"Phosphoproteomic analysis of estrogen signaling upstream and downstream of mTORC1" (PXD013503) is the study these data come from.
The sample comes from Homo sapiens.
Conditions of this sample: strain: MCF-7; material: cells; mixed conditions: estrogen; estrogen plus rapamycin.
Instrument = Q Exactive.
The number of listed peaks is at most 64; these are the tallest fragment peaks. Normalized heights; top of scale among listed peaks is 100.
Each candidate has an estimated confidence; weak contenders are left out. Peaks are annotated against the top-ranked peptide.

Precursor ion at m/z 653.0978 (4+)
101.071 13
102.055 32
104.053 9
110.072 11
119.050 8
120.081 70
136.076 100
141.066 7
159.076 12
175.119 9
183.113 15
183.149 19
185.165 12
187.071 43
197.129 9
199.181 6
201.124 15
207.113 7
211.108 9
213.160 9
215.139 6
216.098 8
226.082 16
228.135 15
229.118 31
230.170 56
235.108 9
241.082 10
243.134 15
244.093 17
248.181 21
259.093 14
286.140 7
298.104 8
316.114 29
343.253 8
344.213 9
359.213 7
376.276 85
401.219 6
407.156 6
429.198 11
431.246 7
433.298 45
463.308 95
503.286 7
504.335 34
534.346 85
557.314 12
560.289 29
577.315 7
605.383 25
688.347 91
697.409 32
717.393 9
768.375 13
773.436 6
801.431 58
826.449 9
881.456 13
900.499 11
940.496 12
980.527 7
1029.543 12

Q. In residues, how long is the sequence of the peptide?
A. Length: 19 residues.

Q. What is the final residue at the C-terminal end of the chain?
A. The residue is lysine (K).

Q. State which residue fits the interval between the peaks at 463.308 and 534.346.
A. Subtraction gives 71.038, which matches the residue mass of alanine (A) (71.037).

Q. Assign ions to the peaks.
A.
* 376.28 = y1 +K(tmt)
* 463.31 = y2 +S
* 534.35 = y3 +A
* 697.41 = y4 +Y
* 826.45 = y5 +E
* 940.50 = y6 +N
* 344.21 = b1 +(tmt)-N
* 431.25 = b2 +S
* 560.29 = b3 +E
* 688.35 = b4 +Q
* 801.43 = b5 +I
* 900.50 = b6 +V
* 1029.54 = b7 +E
* 773.44 = a5
* 141.07 = internal AS-H2O
* 159.08 = internal AS
* 185.17 = internal IV-CO
* 187.07 = internal GE
* 201.12 = internal VE-CO
* 207.11 = internal YA-CO
* 211.11 = internal VE-H2O
* 213.16 = internal IV
* 215.14 = internal EL-CO
* 216.10 = internal NE-CO
* 226.08 = internal NE-H2O
* 228.14 = internal IN
* 229.12 = internal VE
* 235.11 = internal YA
* 241.08 = internal EE-H2O
* 243.13 = internal EL
* 244.09 = internal NE
* 259.09 = internal EE
* 286.14 = internal EVG
* 298.10 = internal GEE-H2O
* 316.11 = internal GEE
* 407.16 = internal NEY
* 429.20 = internal GEEL
* 101.07 = imm Q
* 102.06 = imm E
* 136.08 = imm Y
* 230.17 = intact tag

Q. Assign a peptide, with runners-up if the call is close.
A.
1. (tmt)-NSEQIVEVGEELINEYASK(tmt) [99%]

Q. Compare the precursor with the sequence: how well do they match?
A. m/z (calc) = 653.0982; error = -0.6 ppm.

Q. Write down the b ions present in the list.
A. b1, b2, b3, b4, b5, b6 and b7.